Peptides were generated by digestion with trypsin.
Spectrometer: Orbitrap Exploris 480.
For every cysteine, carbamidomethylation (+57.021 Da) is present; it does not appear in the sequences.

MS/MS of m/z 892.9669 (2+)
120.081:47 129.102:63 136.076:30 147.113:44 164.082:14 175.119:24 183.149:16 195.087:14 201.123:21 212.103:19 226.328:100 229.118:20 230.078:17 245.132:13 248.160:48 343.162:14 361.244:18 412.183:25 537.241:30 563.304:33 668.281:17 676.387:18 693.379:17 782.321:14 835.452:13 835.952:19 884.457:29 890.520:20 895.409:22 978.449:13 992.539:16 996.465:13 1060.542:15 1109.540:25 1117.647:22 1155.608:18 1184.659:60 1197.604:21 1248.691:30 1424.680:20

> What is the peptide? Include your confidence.
N[+0.9840]GGLGHMNITLLSDLTK (99%)

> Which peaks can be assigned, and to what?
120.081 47 ?
129.102 63 y1-H2O
136.076 30 ?
147.113 44 y1
164.082 14 ?
175.119 24 ?
183.149 16 ?
195.087 14 internal GH
201.123 21 internal LS
212.103 19 ?
226.328 100 ?
229.118 20 internal DL
230.078 17 b3
245.132 13 ?
248.160 48 y2
343.162 14 b4
361.244 18 y3
412.183 25 ?
537.241 30 b6
563.304 33 y5
668.281 17 b7
676.387 18 y6
693.379 17 y12 2+
782.321 14 b8
835.452 13 y16 2+
835.952 19 y16 2+ iso1
884.457 29 prec-NH3 2+
890.520 20 y8
895.409 22 b9
978.449 13 b10-H2O
992.539 16 ?
996.465 13 b10
1060.542 15 ?
1109.540 25 b11
1117.647 22 y10
1155.608 18 ?
1184.659 60 ?
1197.604 21 ?
1248.691 30 y11
1424.680 20 b14

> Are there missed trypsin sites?
No missed cleavages.

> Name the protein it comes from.
Thioredoxin-dependent peroxide reductase, mitochondrial (Prdx3, Q9Z0V6), residues 151 to 167.

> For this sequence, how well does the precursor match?
The computed m/z is 892.9642; the error is therefore +3.0 ppm.

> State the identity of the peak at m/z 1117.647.
The signal at m/z 1117.647 is annotated y10: the last 10 residues (NITLLSDLTK), charge 1+.